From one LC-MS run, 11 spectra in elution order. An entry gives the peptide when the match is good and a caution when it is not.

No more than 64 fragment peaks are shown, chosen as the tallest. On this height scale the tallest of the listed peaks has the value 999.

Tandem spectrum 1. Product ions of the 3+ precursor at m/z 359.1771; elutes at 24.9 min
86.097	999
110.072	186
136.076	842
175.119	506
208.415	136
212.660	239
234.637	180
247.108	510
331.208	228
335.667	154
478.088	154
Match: EYLSDHGVR
Confidence: very strong
Elemental formula: C46H70N14O16 | Calculated monoisotopic mass: 1074.5094 Da | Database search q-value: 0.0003
Fragment matches: imm(L/I) = 86.097; imm(Y) = 136.076; y1 = 175.119; y3 = 331.208; imm(H) = 110.072; y4++ = 234.637; y6++ = 335.667

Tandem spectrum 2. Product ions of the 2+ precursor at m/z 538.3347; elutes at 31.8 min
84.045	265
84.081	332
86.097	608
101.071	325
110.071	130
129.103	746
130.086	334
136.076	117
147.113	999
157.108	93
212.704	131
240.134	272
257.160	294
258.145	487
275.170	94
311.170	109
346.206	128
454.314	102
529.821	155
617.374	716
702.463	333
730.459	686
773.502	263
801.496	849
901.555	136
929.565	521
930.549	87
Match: RVVVYIAQK
Confidence: very strong
Elemental formula: C50H86N14O12 | Calculated monoisotopic mass: 1074.6550 Da | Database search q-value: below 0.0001
Fragment matches: y1 = 147.113; b7 = 801.496; y1-H2O = 129.103; b5 = 617.374; b6 = 730.459; imm(L/I) = 86.097; b8 = 929.565; y2-NH3 = 258.145; y1-NH3 = 130.086; a6 = 702.463; imm(K-NH3) = 84.081; imm(Q) = 101.071; y2-H2O = 257.160; imm(Q-NH3) = 84.045; a7 = 773.502; precursor-NH3++ = 529.821; a8 = 901.555; y3 = 346.206; imm(Y) = 136.076; b4 = 454.314; y2 = 275.170

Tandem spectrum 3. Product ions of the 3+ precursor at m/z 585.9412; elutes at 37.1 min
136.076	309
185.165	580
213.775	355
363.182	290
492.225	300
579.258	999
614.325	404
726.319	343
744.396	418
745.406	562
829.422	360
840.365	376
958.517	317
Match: RLETNTGGSGGFSEGMR
Confidence: strong
Elemental formula: C70H114N24O27S | Calculated monoisotopic mass: 1754.8006 Da | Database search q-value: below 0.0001
Fragment matches: y5 = 579.258; b5 = 614.325; y8 = 840.365; b8 = 829.422; y6 = 726.319; y4 = 492.225; y3 = 363.182

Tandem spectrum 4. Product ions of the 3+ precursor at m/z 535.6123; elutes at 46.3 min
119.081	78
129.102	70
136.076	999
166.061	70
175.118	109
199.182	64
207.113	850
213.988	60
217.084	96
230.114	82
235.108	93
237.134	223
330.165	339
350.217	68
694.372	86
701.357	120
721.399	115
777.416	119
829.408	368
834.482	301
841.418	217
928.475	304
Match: AYTDLLVQTC(+57.02)HKR
Confidence: strong
Elemental formula: C69H113N21O21S | Calculated monoisotopic mass: 1603.8141 Da | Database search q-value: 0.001
Fragment matches: imm(Y) = 136.076; a2 = 207.113; y6 = 829.408; int TDL = 330.165; y7 = 928.475; y5 = 701.357; y1 = 175.118; int TD = 217.084; b2 = 235.108; int QT = 230.114

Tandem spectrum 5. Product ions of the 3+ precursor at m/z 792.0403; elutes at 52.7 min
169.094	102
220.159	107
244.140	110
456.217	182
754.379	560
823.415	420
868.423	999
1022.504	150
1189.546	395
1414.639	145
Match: SRPDVGAANPGYGDGHGFEETLK
Confidence: strong
Elemental formula: C102H152N30O36 | Calculated monoisotopic mass: 2373.0986 Da | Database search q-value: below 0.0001
Fragment matches: b9 = 868.423; b8 = 754.379; y7 = 823.415; y11 = 1189.546; b4 = 456.217; b11 = 1022.504; b15 = 1414.639; b2 = 244.140

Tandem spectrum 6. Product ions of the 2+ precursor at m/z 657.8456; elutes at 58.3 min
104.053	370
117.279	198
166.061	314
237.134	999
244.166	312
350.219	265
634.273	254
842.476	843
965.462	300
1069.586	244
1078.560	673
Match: VHIFAIASDGER
Confidence: strong
Elemental formula: C58H91N17O18 | Calculated monoisotopic mass: 1313.6728 Da | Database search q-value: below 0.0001
Fragment matches: b2 = 237.134; y10 = 1078.560; y9 = 965.462; b3 = 350.219; y6 = 634.273

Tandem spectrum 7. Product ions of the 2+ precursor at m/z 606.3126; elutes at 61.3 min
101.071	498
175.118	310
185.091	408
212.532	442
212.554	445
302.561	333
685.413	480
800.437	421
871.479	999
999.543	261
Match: DPQADLFLHR
Confidence: very strong
Elemental formula: C54H82N16O16 | Calculated monoisotopic mass: 1210.6095 Da | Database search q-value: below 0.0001
Fragment matches: y7 = 871.479; imm(Q) = 101.071; y5 = 685.413; y6 = 800.437; a2 = 185.091; y1 = 175.118; y8 = 999.543

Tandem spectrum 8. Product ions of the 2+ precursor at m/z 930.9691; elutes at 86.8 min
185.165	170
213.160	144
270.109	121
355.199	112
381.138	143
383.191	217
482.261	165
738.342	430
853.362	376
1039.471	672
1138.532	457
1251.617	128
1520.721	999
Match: VLQPGDIVSVDC(+57.02)GAQFR
Confidence: strong
Elemental formula: C80H129N23O26S | Calculated monoisotopic mass: 1859.9200 Da | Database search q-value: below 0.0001
Fragment matches: y14 = 1520.721; y9 = 1039.471; y10 = 1138.532; y6 = 738.342; y7 = 853.362; int PGDI = 383.191; a2 = 185.165; int PGDIV = 482.261; b2 = 213.160; y11 = 1251.617; int PGD = 270.109

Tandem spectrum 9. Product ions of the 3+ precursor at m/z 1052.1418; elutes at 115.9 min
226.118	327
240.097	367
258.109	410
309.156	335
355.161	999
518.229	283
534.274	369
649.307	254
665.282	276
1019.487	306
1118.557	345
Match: EQPGAEYFVTFDSDGQHQVADALDMVER
Confidence: weak
Fragment matches: b3 = 355.161; b2 = 258.109; y4 = 534.274; b2-H2O = 240.097; y10 = 1118.557; int QP = 226.118; y9 = 1019.487; int PGAEY = 518.229; y5 = 649.307

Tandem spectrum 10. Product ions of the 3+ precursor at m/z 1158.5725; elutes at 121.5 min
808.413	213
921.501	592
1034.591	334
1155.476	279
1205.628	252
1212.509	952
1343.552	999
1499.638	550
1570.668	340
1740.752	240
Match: TLHVEDLLITDESGPIGLAGVMGGGTTEMSDTTR
Confidence: weak
Fragment matches: y13 = 1343.552; y12 = 1212.509; b8 = 921.501; y15 = 1499.638; y16 = 1570.668; b9 = 1034.591; y11 = 1155.476; b7 = 808.413

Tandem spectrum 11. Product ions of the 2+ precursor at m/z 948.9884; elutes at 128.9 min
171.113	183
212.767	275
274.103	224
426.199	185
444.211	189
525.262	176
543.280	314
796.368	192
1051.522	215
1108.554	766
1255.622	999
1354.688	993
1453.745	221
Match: SADVAVVFGAALNQFTMR
Confidence: strong
Elemental formula: C84H133N23O25S | Calculated monoisotopic mass: 1895.9564 Da | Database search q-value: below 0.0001
Fragment matches: y11 = 1255.622; y12 = 1354.688; y10 = 1108.554; b6 = 543.280; b3 = 274.103; y13 = 1453.745; y9 = 1051.522; y6 = 796.368; b5 = 444.211; b5-H2O = 426.199; int VA = 171.113; b6-H2O = 525.262

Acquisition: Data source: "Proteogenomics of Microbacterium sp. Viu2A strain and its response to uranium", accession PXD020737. The material is from Microbacterium sp. Shotgun proteomics of the bacterium Microbacterium sp. Viu2A exposed to 10 µM uranyl nitrate versus an unexposed control. Cells were sampled 30 min, 4 h and 24 h after exposure, and proteins were identified against a database derived from the strain's complete genome. Sample conditions: strain: Viu2A. Protease used: trypsin. Spectra were acquired on Q Exactive HF.